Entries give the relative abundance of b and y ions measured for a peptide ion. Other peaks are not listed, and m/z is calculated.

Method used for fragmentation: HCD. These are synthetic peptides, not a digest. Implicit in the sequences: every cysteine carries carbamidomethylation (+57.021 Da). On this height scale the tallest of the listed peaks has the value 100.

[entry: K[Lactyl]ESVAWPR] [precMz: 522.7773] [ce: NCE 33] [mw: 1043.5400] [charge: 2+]
|Product m/z|I(rel)|label|
|:-:|:-:|:-:|
|175.119|16|y1|
|272.172|25|y2|
|330.166|19|b2|
|417.198|13|b3|
|458.251|12|y3|
|529.288|28|y4|
|628.357|15|y5|
|715.389|100|y6|
|844.431|35|y7|

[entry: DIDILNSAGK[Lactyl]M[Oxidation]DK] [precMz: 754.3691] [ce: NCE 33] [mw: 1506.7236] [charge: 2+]
|Product m/z|I(rel)|label|
|:-:|:-:|:-:|
|147.113|56|y1|
|229.118|52|b2|
|344.145|100|b3|
|409.175|14|y3|
|457.229|19|b4|
|666.313|23|y5|
|737.350|18|y6|
|824.382|24|y7|
|842.425|9|b8|
|938.425|37|y8|
|1051.509|33|y9|

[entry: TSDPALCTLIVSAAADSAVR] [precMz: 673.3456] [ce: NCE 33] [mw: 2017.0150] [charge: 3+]
|Product m/z|I(rel)|label|
|:-:|:-:|:-:|
|175.119|37|y1|
|189.087|8|b2|
|274.187|6|y2|
|304.114|8|b3|
|345.224|6|y3|
|401.167|3|b4|
|432.257|47|y4|
|472.204|6|b5|
|547.283|34|y5|
|585.288|20|b6|
|618.321|58|y6|
|689.358|80|y7|
|745.319|10|b7|
|760.395|51|y8|
|846.366|25|b8|
|847.427|100|y9|
|946.495|67|y10|
|959.450|45|b9|
|1059.579|20|y11|
|1072.534|17|b10|
|1172.663|5|y12|
|1433.742|4|y14|